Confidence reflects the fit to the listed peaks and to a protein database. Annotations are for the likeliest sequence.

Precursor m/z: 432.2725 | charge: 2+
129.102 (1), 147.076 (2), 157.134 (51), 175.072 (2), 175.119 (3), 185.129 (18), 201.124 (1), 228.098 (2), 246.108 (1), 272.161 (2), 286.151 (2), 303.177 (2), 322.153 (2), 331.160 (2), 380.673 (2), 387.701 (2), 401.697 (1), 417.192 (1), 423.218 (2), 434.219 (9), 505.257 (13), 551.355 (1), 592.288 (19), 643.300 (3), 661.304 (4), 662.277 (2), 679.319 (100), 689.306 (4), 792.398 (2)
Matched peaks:
mz,ion
551.36,y4
185.13,b2 +AI
129.10,y1-H2O
157.13,a2
Possible peptides:
- AIQYLKK [strong, 85%]
- other [very weak, 15%]
Modifications: none; Calculated monoisotopic mass: 862.5276 Da; Intensity explained: 28%; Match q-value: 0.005; From protein: Chromosome partition protein Smc (smc1, Q6LXF4); Taxon: Methanococcus maripaludis
Probable second peptide in the scan: ALSSAMQR, 2+, precursor 432.23. Ions: y1 175.12, b3 272.16, y2 303.18, y3 434.22, y4 505.26, y5 592.29, y6 679.32, y7 792.40

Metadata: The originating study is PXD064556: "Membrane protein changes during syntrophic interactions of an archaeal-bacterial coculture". The study's record names Nitratidesulfovibrio vulgaris str. Hildenborough and Methanococcus maripaludis S2. The sample was digested using trypsin. Setup: Orbitrap Exploris 480, HCD.